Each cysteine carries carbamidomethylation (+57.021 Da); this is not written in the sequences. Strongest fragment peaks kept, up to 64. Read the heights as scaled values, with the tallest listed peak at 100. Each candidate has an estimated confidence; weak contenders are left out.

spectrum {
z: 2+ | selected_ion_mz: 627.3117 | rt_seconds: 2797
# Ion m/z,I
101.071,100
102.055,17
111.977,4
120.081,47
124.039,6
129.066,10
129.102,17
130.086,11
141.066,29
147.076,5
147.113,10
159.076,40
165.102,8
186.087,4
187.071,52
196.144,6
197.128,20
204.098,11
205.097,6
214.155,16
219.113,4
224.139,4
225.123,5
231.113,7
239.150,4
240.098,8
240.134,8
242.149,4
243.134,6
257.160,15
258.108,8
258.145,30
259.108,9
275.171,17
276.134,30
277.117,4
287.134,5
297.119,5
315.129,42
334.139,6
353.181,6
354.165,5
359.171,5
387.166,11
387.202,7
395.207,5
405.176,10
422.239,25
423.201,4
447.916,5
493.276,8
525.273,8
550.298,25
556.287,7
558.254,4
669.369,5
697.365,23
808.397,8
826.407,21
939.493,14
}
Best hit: GEQIEFGAFQK
Probability correct: 0.99
Competing matches: none found
Formula: C57H84N14O18; Theoretical neutral mass: 1252.6088 Da; Explained intensity: 79%; Source protein: Photosystem II CP47 reaction center protein (psbB, P31094); Residues: 487-497; Precursor neutral mass: 1252.609 Da; Cleavage: one end was not made by the enzyme; Order not fixed by the main ion series: G1-E2
Labelled peaks: 147.113 y1 | 275.171 y2 | 422.239 y3 | 493.276 y4 | 550.298 y5 | 697.365 y6 | 826.407 y7 | 939.493 y8 | 187.071 b2 | 315.129 b3 | 129.102 y1-H2O | 130.086 y1-NH3 | 257.160 y2-H2O | 258.145 y2-NH3 | 808.397 y7-H2O | 525.273 y9-H2O(2+) | 297.119 b3-H2O | 159.076 a2 | 287.134 a3 | 129.066 internal GA | 205.097 internal FG | 214.155 internal QI-CO | 219.113 internal AF | 225.123 internal IE-H2O | 240.098 internal EQ-H2O | 242.149 internal QI | 243.134 internal IE | 258.108 internal EQ | 259.108 internal EF-H2O | 276.134 internal FQ | 277.117 internal EF | 334.139 internal EFG | 405.176 internal EFGA | 423.201 internal FGAF | 101.071 imm(Q) | 102.055 imm(E) | 120.081 imm(F)

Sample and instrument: Species sampled: Synechococcus elongatus PCC 7942 = FACHB-805. Recorded for this sample: strain: PCC 7942; material: isolated thylakoid membranes; genotype: wild type; medium: BG11; treatment: growth light (40 µmol photons m-2 s-1); time: 14 days. Enzyme: trypsin. The data come from Q Exactive.